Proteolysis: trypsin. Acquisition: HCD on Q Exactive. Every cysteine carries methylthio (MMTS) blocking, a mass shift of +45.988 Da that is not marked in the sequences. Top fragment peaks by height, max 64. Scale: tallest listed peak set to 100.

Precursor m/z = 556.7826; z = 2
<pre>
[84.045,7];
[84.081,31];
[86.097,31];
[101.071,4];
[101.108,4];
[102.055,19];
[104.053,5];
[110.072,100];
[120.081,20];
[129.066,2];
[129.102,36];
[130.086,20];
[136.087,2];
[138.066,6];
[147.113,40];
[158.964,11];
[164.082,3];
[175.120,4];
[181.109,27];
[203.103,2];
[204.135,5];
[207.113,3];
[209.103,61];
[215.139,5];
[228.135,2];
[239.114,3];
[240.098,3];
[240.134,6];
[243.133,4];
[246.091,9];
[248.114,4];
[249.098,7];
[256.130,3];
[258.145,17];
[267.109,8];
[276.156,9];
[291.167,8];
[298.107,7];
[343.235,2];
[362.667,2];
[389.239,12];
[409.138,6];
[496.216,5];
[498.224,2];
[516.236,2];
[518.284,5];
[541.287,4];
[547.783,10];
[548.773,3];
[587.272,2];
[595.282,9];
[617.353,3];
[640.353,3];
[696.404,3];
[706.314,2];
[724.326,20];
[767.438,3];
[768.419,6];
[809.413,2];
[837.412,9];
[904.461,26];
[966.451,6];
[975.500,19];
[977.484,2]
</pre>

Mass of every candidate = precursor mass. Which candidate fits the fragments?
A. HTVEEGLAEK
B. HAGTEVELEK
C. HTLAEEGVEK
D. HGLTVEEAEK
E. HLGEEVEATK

Result: B, HAGTEVELEK.

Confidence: high, 99%
Ion assignments: {"immonium E-H2O": 84.05, "immonium K-NH3": 84.08, "immonium L/I": 86.10, "AG-CO internal": 101.07, "immonium K": 101.11, "immonium E": 102.06, "immonium H": 110.07, "AG internal": 129.07, "y1-H2O": 129.10, "y1-NH3": 130.09, "y1": 147.11, "a2": 181.11, "b2": 209.10, "EL-CO internal": 215.14, "EL internal": 243.13, "b3-H2O": 248.11, "y2-H2O": 258.15, "y2": 276.16, "b7++": 362.67, "y3": 389.24, "b5": 496.22, "y4": 518.28, "precursor-H2O++": 547.78, "b6": 595.28, "y5": 617.35, "b7-H2O": 706.31, "b7": 724.33, "a8": 809.41, "b8": 837.41, "y8": 904.46, "b9": 966.45, "y9": 975.50}